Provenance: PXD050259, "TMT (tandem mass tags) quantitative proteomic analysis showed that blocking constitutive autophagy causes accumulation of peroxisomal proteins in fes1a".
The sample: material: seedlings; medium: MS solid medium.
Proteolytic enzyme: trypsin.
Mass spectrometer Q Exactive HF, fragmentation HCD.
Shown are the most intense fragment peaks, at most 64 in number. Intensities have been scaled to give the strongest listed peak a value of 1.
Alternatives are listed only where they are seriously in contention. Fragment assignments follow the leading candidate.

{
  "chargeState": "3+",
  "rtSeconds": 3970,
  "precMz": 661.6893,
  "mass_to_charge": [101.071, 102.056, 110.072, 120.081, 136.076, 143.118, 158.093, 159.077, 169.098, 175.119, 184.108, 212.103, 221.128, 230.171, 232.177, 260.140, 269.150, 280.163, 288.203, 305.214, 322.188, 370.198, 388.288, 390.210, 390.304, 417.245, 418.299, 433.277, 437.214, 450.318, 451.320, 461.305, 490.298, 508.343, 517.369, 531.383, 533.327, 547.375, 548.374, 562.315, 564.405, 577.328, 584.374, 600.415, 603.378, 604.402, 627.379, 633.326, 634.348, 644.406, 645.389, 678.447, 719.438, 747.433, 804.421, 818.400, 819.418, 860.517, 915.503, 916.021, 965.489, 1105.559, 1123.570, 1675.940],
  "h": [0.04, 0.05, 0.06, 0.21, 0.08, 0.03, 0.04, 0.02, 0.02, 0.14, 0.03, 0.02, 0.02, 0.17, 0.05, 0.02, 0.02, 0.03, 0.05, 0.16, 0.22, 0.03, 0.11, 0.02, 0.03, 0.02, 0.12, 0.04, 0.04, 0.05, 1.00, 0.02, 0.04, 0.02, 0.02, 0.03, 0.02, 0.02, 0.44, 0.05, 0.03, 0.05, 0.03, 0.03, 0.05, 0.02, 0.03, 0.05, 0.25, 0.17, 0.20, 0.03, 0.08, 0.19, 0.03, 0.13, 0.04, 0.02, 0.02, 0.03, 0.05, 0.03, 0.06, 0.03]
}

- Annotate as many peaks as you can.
  101.071 (immonium Q), 102.056 (immonium E), 120.081 (immonium F), 158.093 (y1-NH3), 175.119 (y1), 288.203 (y2), 305.214 (tag ion), 417.245 (y3), 433.277 (b1), 490.298 (b2), 577.328 (b3), 633.326 (y5), 634.348 (b4), 719.438 (a5), 747.433 (b5), 818.400 (y7), 860.517 (b6)

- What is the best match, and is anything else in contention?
  [+304.2071]-QGSGIIGTFGQSEELR
Probability: 99%